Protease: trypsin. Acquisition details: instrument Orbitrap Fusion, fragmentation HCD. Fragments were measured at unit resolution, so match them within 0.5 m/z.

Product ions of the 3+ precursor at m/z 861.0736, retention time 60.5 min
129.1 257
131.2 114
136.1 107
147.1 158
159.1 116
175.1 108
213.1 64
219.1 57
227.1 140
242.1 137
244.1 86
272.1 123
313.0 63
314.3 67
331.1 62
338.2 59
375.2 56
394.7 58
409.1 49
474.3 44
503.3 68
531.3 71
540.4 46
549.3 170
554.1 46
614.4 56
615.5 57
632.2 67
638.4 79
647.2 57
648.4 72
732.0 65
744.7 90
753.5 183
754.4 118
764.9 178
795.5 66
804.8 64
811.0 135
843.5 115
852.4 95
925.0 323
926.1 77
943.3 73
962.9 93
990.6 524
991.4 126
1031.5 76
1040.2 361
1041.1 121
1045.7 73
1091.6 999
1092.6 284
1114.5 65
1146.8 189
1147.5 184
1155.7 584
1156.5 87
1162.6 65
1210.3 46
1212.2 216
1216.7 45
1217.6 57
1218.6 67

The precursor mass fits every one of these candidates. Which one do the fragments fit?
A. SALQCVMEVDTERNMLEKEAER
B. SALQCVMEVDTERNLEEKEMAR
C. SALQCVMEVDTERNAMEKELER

Choose A, SALQCVMEVDTERNMLEKEAER. Number of matched b and y ions: 16 for A, 14 for B and 14 for C.

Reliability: very high, 99%
What each peak is:
  1091.6 y18²⁺
  1155.7 y19²⁺
  990.6 y16²⁺
  1040.2 y17²⁺
  925.0 y15²⁺
  1212.2 y20²⁺
  1146.8 y19-H2O²⁺
  753.5 y12²⁺
  811.0 y13²⁺
  272.1 b3
  159.1 b2
  131.2 a2
  175.1 y1
  244.1 a3
  638.4 y10²⁺
  632.2 y5
  732.0 b13²⁺
  375.2 y3
  614.4 y5-H2O